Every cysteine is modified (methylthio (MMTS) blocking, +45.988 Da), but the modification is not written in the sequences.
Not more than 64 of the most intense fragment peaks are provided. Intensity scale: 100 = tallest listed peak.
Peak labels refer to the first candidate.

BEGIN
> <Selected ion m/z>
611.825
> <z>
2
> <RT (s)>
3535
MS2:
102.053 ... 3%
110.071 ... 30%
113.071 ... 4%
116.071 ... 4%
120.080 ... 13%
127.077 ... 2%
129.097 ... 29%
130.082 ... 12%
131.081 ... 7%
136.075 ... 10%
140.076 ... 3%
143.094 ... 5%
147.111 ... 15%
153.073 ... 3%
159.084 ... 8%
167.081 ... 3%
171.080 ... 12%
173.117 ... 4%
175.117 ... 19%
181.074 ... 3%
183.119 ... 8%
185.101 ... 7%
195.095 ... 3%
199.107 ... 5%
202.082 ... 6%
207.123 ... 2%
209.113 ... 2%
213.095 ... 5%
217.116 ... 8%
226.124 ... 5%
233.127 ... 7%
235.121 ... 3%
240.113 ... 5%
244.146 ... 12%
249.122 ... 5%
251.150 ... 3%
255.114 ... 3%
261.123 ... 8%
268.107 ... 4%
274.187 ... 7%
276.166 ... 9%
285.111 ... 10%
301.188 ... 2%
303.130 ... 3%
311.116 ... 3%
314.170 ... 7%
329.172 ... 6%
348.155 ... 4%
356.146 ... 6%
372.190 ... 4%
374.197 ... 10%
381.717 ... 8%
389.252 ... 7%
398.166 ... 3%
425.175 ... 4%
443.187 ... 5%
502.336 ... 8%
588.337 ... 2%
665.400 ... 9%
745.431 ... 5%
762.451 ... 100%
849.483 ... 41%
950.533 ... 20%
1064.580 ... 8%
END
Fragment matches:
m/z 175.117: y1 +R
m/z 276.166: y2 +T
m/z 389.252: y3 +I
m/z 502.336: y4 +L
m/z 665.400: y5 +Y
m/z 762.451: y6 +P
m/z 849.483: y7 +S
m/z 950.533: y8 +T
m/z 1064.580: y9 +N
m/z 745.431: y6-NH3
m/z 443.187: b5-H2O
m/z 131.081: a2
m/z 202.082: int(SN)
m/z 233.127: int(PY-CO)
m/z 261.123: int(PY)
m/z 303.130: int(SNT)
m/z 348.155: int(SPY)
m/z 588.337: int(PYLIT)
m/z 136.075: immonium Y
Possible peptides:
  ASNTSPYLITR (confidence 99%)
Mods: none
Molecular formula: C53H87N15O18
Theoretical neutral mass: 1221.6354 Da
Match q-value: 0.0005
Precursor neutral mass: 1221.635 Da

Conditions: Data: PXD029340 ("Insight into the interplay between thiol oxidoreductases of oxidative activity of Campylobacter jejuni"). Sample from Campylobacter jejuni subsp. jejuni 81116. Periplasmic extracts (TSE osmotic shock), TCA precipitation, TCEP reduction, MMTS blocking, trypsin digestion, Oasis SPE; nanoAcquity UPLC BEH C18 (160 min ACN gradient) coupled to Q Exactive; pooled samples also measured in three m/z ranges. Sample details: strain: 81116; genome: CP000814; material: cells; extract: periplasmic proteins (osmotic shock, TCA precipitation); medium: BHI with 5% fetal bovine serum; time: 16-18 h; setting: microaerobic, 37 °C. The digestion used trypsin. Acquired on Q Exactive.